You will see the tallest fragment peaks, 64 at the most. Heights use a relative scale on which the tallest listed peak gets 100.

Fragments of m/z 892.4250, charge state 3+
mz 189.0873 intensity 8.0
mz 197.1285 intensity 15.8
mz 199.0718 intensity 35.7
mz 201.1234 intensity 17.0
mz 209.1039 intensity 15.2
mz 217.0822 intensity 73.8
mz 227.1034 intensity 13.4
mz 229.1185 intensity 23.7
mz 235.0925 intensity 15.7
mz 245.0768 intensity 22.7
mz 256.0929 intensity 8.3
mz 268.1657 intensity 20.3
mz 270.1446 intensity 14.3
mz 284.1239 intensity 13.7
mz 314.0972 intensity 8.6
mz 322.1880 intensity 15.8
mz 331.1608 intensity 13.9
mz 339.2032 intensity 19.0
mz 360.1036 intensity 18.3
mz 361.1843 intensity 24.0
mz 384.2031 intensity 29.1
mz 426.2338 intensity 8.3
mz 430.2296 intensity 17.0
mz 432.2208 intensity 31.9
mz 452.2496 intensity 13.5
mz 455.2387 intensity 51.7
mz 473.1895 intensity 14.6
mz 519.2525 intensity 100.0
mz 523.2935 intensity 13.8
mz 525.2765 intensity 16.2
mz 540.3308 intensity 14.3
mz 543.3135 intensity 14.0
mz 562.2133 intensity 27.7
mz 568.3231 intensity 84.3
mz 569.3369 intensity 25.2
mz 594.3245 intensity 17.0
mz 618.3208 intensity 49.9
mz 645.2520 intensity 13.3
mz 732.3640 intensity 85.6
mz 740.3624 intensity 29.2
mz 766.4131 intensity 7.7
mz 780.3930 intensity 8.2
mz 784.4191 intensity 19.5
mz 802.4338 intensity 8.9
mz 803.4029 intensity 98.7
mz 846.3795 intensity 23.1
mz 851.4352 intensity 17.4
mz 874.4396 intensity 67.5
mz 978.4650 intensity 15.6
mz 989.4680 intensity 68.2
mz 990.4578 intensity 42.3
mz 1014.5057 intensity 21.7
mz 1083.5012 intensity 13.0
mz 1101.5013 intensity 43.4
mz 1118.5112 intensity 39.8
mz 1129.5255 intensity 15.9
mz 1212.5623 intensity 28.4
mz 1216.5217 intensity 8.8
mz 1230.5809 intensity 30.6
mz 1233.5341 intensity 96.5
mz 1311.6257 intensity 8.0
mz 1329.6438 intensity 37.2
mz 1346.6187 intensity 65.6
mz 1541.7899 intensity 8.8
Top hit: FVHALPEGYDTVLDEDAANVSAGER
ID confidence: 99%
Mods: none; Precursor mass error: +0.8 ppm; Share of listed intensity explained: 74%; Backbone bonds with an ion: 18 of 24; Neutral mass: 2674.253 Da
Fragment annotation: internal-DT-CO (189.09), internal-DT-H2O (199.07), internal-TV (201.12), internal-HA (209.10), internal-DT (217.08), internal-PE (227.10), internal-LD (229.12), internal-DE (245.08), internal-PEG (284.12), internal-HAL (322.19), internal-DED (360.10), y3 (361.18), b3 (384.20), y4 (432.22), b4 (455.24), internal-LDED (473.19), y5 (519.25), a5 (540.33), internal-PEGYD (562.21), b5 (568.32), y6 (618.32), y7 (732.36), y8 (803.40), b8 (851.44), y9 (874.44), y10 (989.47), b9 (1014.51), y11 (1118.51), b10 (1129.53), b11-H2O (1212.56), b11 (1230.58), y12 (1233.53), b12-H2O (1311.63), b12 (1329.64), y13 (1346.62)

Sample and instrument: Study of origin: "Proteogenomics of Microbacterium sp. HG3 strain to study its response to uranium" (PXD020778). The sample under study is from Microbacterium sp. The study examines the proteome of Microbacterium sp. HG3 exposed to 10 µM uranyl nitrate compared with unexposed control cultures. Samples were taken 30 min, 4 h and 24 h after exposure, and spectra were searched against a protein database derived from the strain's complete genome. Recorded for this sample: strain: HG3. Proteins were digested with trypsin. The measurements were made on Q Exactive HF.